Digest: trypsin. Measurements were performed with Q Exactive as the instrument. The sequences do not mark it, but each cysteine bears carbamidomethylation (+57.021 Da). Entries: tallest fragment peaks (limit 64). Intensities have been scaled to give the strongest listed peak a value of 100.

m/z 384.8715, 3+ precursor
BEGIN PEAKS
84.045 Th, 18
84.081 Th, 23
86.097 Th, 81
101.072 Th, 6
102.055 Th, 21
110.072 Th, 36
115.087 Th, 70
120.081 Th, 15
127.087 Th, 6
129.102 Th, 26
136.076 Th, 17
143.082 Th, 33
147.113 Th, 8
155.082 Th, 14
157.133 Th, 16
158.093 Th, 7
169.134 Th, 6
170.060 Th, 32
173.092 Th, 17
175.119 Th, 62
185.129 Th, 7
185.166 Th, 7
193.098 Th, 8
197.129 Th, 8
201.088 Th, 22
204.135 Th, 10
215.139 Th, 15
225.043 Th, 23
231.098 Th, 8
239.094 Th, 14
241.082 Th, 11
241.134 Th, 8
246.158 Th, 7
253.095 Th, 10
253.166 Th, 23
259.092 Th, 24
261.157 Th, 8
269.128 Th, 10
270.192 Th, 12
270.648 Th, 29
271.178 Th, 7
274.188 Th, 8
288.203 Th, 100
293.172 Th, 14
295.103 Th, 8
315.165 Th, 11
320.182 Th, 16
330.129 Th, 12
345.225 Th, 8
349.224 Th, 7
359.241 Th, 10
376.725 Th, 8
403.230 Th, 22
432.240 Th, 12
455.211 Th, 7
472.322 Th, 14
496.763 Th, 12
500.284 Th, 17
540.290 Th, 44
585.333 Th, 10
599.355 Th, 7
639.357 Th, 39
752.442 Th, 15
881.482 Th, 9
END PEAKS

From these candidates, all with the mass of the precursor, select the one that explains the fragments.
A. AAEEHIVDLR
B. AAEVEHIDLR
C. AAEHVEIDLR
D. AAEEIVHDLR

Option: D; peptide: AAEEIVHDLR. Count of matched b and y ions: 7 for A, 5 for B, 5 for C and 11 for D.

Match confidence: 99%
Assignments:
288.203,y2
86.097,imm(L/I)
115.087,a2
175.119,y1
540.290,y4
639.357,y5
110.072,imm(H)
143.082,b2
270.648,y4²⁺
259.092,int(EE)
201.088,int(AE)
403.230,y3
102.055,imm(E)
84.045,imm(E-H2O)
173.092,int(AE-CO)
320.182,y5²⁺
752.442,y6
270.192,y2-H2O
496.763,y8-H2O²⁺
432.240,y7-H2O²⁺
330.129,int(AEE)
241.082,int(EE-H2O)
253.095,int(HD)
881.482,y7
231.098,int(EE-CO)
376.725,y6²⁺
158.093,y1-NH3
271.178,y2-NH3